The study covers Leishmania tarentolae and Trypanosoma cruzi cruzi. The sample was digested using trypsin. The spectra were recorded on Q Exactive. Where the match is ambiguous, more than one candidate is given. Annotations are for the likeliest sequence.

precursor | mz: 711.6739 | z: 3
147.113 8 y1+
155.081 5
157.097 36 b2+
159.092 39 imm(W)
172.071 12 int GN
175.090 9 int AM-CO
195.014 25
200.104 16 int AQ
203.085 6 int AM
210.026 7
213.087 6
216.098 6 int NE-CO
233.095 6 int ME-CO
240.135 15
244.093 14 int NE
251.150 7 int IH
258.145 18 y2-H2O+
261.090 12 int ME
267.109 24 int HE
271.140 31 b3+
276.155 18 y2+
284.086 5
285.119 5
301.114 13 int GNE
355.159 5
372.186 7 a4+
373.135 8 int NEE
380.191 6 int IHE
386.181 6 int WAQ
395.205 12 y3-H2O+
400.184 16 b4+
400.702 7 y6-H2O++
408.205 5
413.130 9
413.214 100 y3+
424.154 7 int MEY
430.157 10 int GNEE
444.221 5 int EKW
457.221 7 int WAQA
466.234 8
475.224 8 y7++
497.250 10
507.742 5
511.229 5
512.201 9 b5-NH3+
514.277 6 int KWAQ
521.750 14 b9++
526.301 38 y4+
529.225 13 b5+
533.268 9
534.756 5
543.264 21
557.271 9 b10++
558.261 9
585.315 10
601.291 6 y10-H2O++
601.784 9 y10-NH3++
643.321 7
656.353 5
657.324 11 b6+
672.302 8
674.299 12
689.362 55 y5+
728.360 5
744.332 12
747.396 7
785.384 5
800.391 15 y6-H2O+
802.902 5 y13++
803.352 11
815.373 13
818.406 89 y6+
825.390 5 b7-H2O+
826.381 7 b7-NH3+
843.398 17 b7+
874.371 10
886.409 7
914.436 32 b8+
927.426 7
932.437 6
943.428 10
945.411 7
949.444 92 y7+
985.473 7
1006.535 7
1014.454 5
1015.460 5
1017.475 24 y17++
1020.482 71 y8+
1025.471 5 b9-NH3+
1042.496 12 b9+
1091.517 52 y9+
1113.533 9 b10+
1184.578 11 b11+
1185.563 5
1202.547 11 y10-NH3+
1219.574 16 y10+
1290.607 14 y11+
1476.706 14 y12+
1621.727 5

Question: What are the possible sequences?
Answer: VGNEEKWAQAAMEYIHEK (very strong, 99%)

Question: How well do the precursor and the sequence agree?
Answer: The m/z calculates to 711.6738, so the error is +0.1 ppm.

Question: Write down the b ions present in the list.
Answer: b2, b3, b4, b5, b6, b7, b8, b9, b10 and b11.

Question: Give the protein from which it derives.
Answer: Uncharacterized protein (LtaPh_3315600, A0A640KQV2, Leishmania tarentolae), residues 35 to 52.